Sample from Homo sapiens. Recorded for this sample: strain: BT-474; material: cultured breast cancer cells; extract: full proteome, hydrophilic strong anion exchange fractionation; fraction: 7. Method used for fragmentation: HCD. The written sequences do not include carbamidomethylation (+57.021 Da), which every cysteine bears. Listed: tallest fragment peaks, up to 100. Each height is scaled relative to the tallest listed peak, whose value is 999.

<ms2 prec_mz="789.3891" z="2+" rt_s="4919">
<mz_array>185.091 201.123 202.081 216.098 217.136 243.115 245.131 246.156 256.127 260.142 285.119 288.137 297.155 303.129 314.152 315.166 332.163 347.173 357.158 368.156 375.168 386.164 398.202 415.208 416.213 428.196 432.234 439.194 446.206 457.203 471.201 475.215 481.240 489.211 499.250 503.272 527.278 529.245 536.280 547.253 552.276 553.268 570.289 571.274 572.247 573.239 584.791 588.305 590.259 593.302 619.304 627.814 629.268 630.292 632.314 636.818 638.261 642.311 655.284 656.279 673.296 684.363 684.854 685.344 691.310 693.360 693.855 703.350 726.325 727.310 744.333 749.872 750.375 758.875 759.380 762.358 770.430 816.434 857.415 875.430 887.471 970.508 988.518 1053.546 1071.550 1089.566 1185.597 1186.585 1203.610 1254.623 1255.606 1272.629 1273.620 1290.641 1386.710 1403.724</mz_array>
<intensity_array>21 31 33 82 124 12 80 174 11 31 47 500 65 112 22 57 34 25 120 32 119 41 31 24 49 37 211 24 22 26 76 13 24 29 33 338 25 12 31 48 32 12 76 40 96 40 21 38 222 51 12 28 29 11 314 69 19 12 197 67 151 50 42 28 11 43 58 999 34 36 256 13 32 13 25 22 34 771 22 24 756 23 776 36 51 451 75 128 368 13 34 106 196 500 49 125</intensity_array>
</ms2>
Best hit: (+43.01)-MLSNTTAIAEAWAR
Certainty: 0.99
Theoretical neutral mass: 1576.7668 Da
Neutral mass: 1576.764 Da
Peak annotations: y(6) at 703.35; y(9) at 988.52; y(7) at 816.43; y(8) at 887.47; y(12) at 1290.64; b(2) at 288.14; y(10) at 1089.57; y(11) at 1203.61; y(4) at 503.27; y(5) at 632.31; b(7)-H2O at 744.33; b(5) at 590.26; y(3) at 432.23; y(12)-NH3 at 1273.62; y(2) at 246.16; b(6)-H2O at 673.30; y(11)-NH3 at 1186.59; y(13) at 1403.72; b(3)-H2O at 357.16; b(3) at 375.17; internal SNT at 303.13; y(12)-H2O at 1272.63; b(5)-H2O at 572.25; internal NT at 216.10; b(4)-H2O at 471.20; y(11)-H2O at 1185.60; y(12)-H2O^2 at 636.82; internal LSN-H2O at 297.16; y(13)-NH3^2 at 693.86; internal LSN at 315.17; y(10)-H2O at 1071.55; y(11)-H2O^2 at 593.30; internal LSNT at 416.21; y(13)-NH3 at 1386.71; internal SNT-H2O at 285.12; y(13)-H2O^2 at 693.36; internal SN at 202.08; a(2) at 260.14; internal LS at 201.12; y(10)-H2O^2 at 536.28; b(4) at 489.21; y(6)-H2O at 685.34; a(3) at 347.17; b(8) at 875.43; y(3)-NH3 at 415.21; y(9)-H2O at 970.51; b(8)-H2O at 857.42; b(6) at 691.31